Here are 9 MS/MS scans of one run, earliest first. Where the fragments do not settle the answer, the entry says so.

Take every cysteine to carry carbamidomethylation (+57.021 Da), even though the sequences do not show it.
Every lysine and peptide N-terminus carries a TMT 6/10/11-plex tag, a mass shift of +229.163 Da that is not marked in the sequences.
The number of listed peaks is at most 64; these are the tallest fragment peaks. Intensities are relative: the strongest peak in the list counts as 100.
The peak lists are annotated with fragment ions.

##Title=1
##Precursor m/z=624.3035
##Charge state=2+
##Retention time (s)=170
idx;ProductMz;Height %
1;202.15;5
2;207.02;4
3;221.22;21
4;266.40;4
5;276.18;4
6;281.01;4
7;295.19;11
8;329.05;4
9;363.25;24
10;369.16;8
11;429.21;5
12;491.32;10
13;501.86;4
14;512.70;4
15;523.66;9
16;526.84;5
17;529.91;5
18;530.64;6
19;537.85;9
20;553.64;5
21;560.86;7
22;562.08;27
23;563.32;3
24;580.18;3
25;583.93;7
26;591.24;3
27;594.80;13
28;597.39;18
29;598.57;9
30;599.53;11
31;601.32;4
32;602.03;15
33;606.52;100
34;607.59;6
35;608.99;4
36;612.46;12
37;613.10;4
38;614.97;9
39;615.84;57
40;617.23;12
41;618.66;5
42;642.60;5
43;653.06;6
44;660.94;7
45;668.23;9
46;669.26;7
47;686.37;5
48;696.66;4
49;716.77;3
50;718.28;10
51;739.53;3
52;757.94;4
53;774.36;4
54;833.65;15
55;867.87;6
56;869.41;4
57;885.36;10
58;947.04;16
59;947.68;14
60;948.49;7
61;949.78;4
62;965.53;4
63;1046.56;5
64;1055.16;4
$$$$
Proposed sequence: no confident match

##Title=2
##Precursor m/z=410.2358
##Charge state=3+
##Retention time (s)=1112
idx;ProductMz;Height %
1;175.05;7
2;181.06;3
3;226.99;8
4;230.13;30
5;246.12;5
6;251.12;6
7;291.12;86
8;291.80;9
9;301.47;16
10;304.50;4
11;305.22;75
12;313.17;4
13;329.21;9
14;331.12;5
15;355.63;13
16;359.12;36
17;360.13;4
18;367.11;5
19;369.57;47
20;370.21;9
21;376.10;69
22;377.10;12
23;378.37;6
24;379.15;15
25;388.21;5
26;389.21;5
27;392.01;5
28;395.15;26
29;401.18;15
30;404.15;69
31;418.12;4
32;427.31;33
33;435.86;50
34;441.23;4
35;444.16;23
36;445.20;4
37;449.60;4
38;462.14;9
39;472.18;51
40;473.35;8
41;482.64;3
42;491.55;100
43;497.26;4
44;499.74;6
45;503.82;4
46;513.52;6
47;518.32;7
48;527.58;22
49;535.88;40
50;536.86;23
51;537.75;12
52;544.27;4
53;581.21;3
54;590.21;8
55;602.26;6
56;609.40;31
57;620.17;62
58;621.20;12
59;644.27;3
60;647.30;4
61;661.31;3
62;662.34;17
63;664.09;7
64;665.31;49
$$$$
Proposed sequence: no confident match

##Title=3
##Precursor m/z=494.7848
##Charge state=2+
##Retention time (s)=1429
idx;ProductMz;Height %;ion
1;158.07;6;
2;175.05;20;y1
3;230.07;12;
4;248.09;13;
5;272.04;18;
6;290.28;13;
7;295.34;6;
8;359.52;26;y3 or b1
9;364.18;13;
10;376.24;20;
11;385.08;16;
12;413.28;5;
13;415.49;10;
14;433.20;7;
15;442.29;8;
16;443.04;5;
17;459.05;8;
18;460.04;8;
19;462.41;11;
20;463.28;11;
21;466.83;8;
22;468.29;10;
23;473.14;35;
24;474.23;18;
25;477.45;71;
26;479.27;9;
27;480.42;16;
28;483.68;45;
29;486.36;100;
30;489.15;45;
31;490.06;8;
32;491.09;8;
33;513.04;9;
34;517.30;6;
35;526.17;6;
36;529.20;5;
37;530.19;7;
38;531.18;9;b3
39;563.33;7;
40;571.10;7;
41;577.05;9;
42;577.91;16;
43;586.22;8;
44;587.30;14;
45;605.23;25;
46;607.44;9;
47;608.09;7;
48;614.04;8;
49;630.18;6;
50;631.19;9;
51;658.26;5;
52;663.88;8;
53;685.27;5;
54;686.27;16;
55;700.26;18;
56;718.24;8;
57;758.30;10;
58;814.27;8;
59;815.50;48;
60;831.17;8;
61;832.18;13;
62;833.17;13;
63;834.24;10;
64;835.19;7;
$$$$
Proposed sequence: EDGVALR
Chance of being right: 40%
Other contenders: EGLGVER, probability 5%; other, probability 55%
More than one sequence is compatible with the scan.

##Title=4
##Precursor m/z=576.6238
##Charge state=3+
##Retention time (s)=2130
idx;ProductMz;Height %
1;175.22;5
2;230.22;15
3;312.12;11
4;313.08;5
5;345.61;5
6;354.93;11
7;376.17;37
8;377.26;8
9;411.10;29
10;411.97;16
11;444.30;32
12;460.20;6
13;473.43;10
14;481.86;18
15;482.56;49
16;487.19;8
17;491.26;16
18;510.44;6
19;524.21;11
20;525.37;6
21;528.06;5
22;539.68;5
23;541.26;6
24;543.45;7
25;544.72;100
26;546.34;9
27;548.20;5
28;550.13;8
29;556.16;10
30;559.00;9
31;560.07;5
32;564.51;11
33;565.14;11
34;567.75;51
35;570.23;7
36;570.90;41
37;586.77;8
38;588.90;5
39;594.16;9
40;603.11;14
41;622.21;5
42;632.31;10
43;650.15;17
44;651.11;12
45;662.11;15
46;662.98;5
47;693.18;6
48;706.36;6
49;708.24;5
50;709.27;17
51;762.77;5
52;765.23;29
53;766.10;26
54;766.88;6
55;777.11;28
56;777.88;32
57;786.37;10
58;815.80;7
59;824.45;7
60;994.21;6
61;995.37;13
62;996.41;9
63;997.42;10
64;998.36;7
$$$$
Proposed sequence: no peptide assigned

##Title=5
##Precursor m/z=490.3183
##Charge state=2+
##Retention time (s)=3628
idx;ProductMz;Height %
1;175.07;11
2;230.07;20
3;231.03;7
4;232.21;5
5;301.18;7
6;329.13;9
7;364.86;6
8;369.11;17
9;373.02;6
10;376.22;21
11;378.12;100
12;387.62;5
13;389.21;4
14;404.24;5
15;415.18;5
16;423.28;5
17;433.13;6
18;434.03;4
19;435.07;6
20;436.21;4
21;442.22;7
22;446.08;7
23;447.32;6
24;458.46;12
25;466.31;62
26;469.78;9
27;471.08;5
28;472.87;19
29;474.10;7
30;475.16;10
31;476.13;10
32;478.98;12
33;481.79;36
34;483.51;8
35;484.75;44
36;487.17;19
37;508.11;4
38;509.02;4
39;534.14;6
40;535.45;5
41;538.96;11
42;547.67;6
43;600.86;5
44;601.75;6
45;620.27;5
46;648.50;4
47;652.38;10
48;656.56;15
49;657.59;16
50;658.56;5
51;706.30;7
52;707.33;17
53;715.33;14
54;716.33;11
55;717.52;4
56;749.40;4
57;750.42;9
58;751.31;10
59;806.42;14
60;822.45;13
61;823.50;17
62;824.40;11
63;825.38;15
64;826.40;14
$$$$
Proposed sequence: no peptide assigned

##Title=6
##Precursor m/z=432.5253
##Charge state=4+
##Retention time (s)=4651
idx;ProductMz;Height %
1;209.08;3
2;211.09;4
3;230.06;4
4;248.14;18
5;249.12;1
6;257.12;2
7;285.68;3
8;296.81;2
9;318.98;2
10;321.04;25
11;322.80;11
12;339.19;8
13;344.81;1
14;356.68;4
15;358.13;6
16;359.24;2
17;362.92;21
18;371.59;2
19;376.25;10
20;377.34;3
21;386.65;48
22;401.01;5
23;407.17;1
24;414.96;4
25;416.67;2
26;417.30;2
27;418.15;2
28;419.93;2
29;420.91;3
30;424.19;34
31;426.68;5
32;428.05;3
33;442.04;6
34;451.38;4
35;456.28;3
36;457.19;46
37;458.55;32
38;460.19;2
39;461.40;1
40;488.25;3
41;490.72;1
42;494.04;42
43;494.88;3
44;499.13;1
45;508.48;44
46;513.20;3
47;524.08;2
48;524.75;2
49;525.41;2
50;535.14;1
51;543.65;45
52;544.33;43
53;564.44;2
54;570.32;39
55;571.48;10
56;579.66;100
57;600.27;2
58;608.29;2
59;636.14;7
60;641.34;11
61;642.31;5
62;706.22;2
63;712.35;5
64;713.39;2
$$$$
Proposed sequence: not identified

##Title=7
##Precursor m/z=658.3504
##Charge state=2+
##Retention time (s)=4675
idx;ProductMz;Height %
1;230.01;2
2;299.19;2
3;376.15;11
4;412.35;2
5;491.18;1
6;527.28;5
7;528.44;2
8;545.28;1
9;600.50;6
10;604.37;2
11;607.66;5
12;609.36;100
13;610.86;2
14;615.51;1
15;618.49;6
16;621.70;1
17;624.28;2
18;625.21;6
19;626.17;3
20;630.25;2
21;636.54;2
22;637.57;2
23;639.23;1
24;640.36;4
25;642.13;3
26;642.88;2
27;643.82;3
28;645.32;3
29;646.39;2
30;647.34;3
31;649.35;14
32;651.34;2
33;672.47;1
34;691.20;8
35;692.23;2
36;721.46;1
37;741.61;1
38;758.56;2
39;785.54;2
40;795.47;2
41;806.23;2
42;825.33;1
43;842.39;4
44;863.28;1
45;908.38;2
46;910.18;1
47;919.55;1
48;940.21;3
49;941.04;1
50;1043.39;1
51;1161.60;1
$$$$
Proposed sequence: unknown

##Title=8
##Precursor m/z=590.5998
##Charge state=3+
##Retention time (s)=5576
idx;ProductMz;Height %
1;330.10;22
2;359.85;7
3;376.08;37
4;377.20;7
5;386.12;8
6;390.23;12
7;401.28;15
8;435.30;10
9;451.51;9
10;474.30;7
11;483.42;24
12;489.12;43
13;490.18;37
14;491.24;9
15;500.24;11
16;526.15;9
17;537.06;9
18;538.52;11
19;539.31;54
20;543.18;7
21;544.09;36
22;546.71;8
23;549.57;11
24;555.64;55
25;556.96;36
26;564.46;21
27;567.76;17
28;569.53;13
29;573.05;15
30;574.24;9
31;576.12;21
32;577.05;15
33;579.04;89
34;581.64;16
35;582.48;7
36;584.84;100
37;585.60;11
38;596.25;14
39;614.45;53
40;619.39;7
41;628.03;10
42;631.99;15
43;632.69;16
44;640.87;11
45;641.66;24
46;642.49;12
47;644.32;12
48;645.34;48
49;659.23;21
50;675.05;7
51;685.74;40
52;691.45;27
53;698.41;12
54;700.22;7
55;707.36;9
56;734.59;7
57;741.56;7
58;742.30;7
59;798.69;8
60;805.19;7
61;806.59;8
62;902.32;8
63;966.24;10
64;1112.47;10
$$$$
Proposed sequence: none found

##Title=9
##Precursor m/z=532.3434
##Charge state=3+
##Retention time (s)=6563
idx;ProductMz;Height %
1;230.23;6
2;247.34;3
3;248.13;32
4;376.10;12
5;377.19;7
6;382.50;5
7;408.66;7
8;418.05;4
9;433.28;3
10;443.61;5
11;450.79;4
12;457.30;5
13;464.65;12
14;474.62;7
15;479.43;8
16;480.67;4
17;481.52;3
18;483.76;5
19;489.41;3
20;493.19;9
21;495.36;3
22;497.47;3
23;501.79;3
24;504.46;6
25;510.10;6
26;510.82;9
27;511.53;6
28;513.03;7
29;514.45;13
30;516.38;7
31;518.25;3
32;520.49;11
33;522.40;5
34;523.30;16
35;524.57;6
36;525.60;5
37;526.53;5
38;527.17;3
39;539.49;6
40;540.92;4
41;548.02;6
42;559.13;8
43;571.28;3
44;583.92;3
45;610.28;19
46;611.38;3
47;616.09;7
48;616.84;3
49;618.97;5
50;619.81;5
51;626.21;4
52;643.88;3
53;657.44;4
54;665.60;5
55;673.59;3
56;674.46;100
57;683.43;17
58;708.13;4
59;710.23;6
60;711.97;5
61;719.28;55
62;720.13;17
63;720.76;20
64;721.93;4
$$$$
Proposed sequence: none found

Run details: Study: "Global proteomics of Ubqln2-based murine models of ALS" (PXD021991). The study's record names Homo sapiens and Mus musculus. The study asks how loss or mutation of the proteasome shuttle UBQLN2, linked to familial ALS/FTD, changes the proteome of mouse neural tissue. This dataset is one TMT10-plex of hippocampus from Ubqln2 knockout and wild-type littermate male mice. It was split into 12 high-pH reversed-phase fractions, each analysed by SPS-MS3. Conditions of this sample: material: hippocampus; tmt channels: Ubqln2 knockout and wild type littermates mixed; method: TMT10-plex SPS-MS3, Orbitrap Fusion; fraction: 7. Digested with trypsin. Fragmentation by CID. Fragment masses are of low resolution, good to about 0.5 m/z.